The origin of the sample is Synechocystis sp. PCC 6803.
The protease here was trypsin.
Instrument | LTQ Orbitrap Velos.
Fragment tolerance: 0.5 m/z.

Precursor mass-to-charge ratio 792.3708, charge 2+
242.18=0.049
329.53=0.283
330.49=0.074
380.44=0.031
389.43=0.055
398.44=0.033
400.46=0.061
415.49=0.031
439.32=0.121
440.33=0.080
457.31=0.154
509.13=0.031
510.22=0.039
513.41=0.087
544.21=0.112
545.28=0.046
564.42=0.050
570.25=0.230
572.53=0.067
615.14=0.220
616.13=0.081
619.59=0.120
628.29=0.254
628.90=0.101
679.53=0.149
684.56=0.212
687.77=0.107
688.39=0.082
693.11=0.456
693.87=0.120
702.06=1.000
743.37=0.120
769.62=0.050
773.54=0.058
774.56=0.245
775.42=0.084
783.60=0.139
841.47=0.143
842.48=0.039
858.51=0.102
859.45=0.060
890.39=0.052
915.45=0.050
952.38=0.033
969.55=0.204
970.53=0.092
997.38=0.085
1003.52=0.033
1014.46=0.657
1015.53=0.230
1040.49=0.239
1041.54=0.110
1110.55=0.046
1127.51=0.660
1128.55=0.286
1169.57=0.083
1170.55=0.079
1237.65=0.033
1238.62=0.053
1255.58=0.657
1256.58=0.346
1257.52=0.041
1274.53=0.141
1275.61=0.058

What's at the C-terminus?
It is tyrosine (Y).

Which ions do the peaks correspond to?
{"y3": 457.31, "y4": 570.25, "y7": 841.47, "y8": 969.55, "y9": 1040.49, "y10": 1169.57, "b5": 544.21, "b6": 615.14, "b7": 743.37, "b8": 858.51, "b9": 915.45, "b10": 1014.46, "b11": 1127.51, "b12": 1255.58, "b12++": 628.29, "b13++": 702.06, "b10-NH3": 997.38, "b11-NH3": 1110.55, "b12-H2O": 1237.65, "b12-NH3": 1238.62, "p-H2O++": 783.60, "b5 13C": 545.28, "b6 13C": 616.13, "y7 13C": 842.48, "b8 13C": 859.45, "y8 13C": 970.53, "b10 13C": 1015.53, "y9 13C": 1041.54, "b11 13C": 1128.55, "b12 13C": 1256.58}

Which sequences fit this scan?
GNDQEAKDGVLQFY
Match probability: 0.99

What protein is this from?
NAD(P)H-quinone oxidoreductase chain 5 (ndhF, Q55429), residues 460 to 473.